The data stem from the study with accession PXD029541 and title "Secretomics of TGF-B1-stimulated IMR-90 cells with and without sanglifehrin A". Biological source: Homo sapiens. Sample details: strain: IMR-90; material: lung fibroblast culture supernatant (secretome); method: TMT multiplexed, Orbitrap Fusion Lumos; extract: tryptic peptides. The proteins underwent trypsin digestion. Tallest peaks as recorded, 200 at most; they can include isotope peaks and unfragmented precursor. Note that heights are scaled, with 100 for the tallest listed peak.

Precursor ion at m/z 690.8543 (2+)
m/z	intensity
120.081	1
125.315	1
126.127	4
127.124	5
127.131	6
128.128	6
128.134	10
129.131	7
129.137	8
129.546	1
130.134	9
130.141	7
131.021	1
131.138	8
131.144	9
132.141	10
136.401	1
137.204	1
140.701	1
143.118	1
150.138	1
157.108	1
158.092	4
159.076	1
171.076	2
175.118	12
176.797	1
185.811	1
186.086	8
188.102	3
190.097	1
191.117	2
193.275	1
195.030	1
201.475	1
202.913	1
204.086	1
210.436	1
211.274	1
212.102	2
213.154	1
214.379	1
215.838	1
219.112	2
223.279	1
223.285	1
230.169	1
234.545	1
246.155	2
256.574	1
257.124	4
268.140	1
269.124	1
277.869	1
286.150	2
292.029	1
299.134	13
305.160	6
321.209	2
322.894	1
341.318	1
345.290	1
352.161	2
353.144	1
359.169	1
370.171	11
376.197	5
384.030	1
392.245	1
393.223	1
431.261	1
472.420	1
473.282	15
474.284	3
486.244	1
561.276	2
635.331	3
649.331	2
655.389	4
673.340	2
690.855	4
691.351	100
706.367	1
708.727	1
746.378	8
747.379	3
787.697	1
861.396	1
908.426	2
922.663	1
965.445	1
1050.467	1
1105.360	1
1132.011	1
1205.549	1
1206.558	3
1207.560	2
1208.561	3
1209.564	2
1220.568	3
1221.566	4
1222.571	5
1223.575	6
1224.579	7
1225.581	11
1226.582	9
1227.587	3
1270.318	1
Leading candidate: [TMTpro]-SQDASDGLQR (very high, 99%)
Mods: a TMTpro tag on the N-terminus; Theoretical neutral mass: 1379.6966 Da; Error: -1.8 ppm; Explained intensity: 36%; Backbone bonds with an ion: 7 of 9; Protein's organism: Homo sapiens; Measured neutral mass: 1379.694 Da; Specificity: one end was not made by the enzyme
What each peak is: 175.118 y1, 473.282 y4, 746.378 y7, 861.396 y8, 392.245 b1, 635.331 b3, 706.367 b4, 908.426 b6, 965.445 b7, 157.108 y1-H2O, 158.092 y1-NH3, 286.150 y2-NH3, 690.855 prec^2+, 126.127 tag reporter, 127.124 tag reporter, 127.131 tag reporter, 128.128 tag reporter, 128.134 tag reporter, 129.131 tag reporter, 129.137 tag reporter, 130.134 tag reporter, 130.141 tag reporter, 131.138 tag reporter, 131.144 tag reporter, 132.141 tag reporter, 474.284 y4 isotope, 747.379 y7 isotope